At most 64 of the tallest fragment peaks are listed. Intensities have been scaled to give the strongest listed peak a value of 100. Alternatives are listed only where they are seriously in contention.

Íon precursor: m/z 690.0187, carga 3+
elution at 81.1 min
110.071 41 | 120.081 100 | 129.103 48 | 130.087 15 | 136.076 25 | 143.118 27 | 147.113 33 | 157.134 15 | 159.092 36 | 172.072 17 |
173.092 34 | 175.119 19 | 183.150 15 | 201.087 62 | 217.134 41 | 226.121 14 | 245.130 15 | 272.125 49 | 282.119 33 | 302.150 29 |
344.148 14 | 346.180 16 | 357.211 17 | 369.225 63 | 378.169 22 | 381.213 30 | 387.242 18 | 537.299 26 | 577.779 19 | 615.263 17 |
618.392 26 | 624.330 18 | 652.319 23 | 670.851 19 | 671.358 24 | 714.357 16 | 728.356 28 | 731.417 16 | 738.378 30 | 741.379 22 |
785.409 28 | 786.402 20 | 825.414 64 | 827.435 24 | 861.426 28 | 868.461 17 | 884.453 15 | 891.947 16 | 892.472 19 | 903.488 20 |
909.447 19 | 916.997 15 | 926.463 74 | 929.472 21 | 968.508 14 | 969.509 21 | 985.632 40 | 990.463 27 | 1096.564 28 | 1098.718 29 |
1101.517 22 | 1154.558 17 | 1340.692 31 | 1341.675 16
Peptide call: AEAIDDIPFGITSNSGVFSK
Posterior probability: 90%
PTMs: none
Molecular formula: C92H142N22O32
Precursor mass error: +8.8 ppm
Intensity explained: 45%
Bonds covered: 12 of 19
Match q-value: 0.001
Protein match: Protein disulfide-isomerase (P4hb, P09103)
Species: Mus musculus
Observed mass: 2067.034 Da
Peak annotations:
110.071 41 ? | 120.081 100 F immonium | 129.103 48 y1-H2O+ | 130.087 15 y1-NH3+ | 136.076 25 ? | 143.118 27 ? | 147.113 33 y1+ | 157.134 15 ? | 159.092 36 ? | 172.072 17 ? |
173.092 34 a2+ | 175.119 19 ? | 183.150 15 ? | 201.087 62 b2+ | 217.134 41 ? | 226.121 14 ? | 245.130 15 ? | 272.125 49 b3+ | 282.119 33 ? | 302.150 29 int. PFG |
344.148 14 int. IDD | 346.180 16 ? | 357.211 17 ? | 369.225 63 ? | 378.169 22 ? | 381.213 30 y3+ | 387.242 18 ? | 537.299 26 y5+ | 577.779 19 ? | 615.263 17 b6+ |
618.392 26 ? | 624.330 18 y6+ | 652.319 23 ? | 670.851 19 y13++ | 671.358 24 y13++ iso1 | 714.357 16 ? | 728.356 28 b7+ | 731.417 16 ? | 738.378 30 y7+ | 741.379 22 ? |
785.409 28 ? | 786.402 20 ? | 825.414 64 b8+ | 827.435 24 ? | 861.426 28 ? | 868.461 17 ? | 884.453 15 ? | 891.947 16 ? | 892.472 19 ? | 903.488 20 ? |
909.447 19 y9-NH3+ | 916.997 15 ? | 926.463 74 y9+ | 929.472 21 ? | 968.508 14 ? | 969.509 21 ? | 985.632 40 ? | 990.463 27 ? | 1096.564 28 y11+ | 1098.718 29 ? |
1101.517 22 ? | 1154.558 17 ? | 1340.692 31 y13+ | 1341.675 16 ?

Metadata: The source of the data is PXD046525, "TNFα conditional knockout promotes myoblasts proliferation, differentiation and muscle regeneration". Species of origin: Mus musculus. Sample details: material: primary myoblasts; genotype: floxed control (Tnf flox); time: 2 days differentiation; extract: nuclear protein fraction. Digestion of the proteins employed trypsin. Measured on Orbitrap Exploris 480 (HCD).